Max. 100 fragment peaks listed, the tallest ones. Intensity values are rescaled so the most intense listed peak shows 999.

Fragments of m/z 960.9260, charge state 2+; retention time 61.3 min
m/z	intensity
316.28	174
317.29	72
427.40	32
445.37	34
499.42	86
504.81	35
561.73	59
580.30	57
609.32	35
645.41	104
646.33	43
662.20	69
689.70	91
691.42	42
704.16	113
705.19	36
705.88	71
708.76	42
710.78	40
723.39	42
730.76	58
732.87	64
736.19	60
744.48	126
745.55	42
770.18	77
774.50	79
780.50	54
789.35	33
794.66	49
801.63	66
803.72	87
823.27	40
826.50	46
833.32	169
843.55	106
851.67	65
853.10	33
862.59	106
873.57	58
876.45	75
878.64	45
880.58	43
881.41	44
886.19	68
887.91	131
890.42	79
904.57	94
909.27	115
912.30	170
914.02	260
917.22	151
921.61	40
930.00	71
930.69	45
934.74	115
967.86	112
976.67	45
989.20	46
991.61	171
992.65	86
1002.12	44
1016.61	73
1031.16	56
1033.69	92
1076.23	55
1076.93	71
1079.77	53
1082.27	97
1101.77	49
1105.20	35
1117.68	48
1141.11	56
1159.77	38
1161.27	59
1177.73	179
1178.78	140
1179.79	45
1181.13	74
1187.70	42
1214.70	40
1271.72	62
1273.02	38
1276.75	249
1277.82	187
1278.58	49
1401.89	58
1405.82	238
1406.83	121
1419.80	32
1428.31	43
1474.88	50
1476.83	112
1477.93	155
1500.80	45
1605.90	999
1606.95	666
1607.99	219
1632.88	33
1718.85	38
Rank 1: AARFDEDGESVVEAEPAE
Confidence in the match: secure
Calculated monoisotopic mass: 1919.8385 Da | Precursor error: -0.5 ppm | Backbone bonds with an ion: 8 of 17 | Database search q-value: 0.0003 | Source protein: Large ribosomal subunit protein eL31 (rpl31e, A0A558GAF8) | Precursor neutral mass: 1919.837 Da
Interpreted peaks:
ion	m/z
y3	316.28
y4-H2O	427.40
y4	445.37
y6	645.41
y6 isotope	646.33
y7	744.48
y7 isotope	745.55
b15++	803.72
y8	843.55
b8	862.59
y9	930.69
b9	991.61
b9 isotope	992.65
b11	1177.73
b11 isotope	1178.78
b12	1276.75
b12 isotope	1277.82
b13	1405.82
b13 isotope	1406.83
b14	1476.83
b15	1605.90
b15 isotope	1606.95

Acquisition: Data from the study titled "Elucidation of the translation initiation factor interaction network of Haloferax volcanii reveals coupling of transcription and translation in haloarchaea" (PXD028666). The analysed material came from Haloferax volcanii. Nickel-chelating Sepharose affinity eluates dialyzed, trypsin digested, C18 desalted; nanoLC on 50 cm C18 column, Orbitrap Velos Pro, data-dependent CID or HCD MS/MS; Proteome Discoverer SEQUEST search. Proteins were cut into peptides with trypsin. Precursors were fragmented using CID; instrument: LTQ Orbitrap Velos. The fragment scans are low resolution (about ±0.5 m/z).